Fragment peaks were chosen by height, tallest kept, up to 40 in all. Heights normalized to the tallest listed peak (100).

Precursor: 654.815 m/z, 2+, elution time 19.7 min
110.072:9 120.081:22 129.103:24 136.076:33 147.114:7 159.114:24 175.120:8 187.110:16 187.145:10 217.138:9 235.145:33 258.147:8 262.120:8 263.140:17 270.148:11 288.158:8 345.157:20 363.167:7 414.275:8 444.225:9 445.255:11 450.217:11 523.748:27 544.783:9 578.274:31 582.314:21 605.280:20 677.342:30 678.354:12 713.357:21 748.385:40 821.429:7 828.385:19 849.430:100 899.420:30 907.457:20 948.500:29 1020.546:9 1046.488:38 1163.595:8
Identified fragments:
y1: 175.120
y4: 445.255
y5: 582.314
y6: 713.357
y7: 828.385
y8: 899.420
y8++: 450.217
y9: 1046.488
y9++: 523.748
y10++: 605.280
b2: 263.140
a2: 235.145
H immonium: 110.072
F immonium: 120.081
Y immonium: 136.076
Candidates:
#1 VYFADMHVNGR, probability 99%
Formula: C58H85N17O16S
Intensity explained: 41%
Protein's organism: Acididesulfobacillus acetoxydans
Measured neutral mass: 1307.615 Da
Residues the ladder does not order: V8-G10
Probable co-eluting peptide: SVTLSSTMSPAVK/2 at m/z 654.35, with y1 147.114, b2 187.110, b3 288.158, y4 414.275, y9 907.457, y10 1020.546

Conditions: Sample: Acididesulfobacillus acetoxydans. Sample details: strain: DSM 29876; material: cells; medium: anoxic basal medium with glycerol and yeast extract; time: mid-exponential phase; treatment: sulfate as electron acceptor (20 mM sulfate). The digestion used trypsin. Spectra were recorded on Orbitrap Exploris 480 using HCD fragmentation.